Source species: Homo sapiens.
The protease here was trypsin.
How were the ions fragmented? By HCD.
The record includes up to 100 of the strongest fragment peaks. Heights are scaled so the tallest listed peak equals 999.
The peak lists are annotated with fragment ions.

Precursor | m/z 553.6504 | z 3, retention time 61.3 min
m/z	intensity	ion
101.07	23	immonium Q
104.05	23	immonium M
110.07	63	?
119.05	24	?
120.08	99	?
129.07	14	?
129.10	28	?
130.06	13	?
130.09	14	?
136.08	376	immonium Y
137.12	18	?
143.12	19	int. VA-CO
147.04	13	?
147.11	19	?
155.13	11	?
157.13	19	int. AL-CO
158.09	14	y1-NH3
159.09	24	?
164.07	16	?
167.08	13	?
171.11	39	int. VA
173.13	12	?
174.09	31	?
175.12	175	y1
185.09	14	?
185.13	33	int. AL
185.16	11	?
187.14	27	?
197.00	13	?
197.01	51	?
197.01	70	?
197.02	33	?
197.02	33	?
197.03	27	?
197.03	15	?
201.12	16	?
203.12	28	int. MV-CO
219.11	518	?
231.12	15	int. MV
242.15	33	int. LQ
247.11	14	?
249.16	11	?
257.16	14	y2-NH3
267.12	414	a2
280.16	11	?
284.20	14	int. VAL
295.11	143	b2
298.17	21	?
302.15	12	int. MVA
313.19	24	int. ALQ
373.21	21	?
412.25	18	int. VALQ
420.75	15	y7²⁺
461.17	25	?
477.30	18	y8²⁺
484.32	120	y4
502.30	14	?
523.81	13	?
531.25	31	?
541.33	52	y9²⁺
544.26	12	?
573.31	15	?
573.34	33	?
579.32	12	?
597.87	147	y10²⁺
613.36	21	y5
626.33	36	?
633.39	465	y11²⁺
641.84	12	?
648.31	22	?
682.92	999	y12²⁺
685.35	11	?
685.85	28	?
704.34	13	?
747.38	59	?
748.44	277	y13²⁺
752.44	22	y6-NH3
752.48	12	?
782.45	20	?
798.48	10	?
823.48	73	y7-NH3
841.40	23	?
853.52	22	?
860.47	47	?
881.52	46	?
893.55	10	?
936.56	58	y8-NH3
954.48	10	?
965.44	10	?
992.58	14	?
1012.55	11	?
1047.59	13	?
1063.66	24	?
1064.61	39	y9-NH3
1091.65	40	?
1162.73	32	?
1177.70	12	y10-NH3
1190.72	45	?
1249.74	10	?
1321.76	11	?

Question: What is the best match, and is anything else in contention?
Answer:
1. YMVALQIAREPLVR [0.99]

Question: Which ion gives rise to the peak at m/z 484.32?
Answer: m/z 484.32 is labelled y4, which refers to the last 4 residues (PLVR), charge 1+.

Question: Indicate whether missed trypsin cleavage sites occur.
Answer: 1 missed, following R9.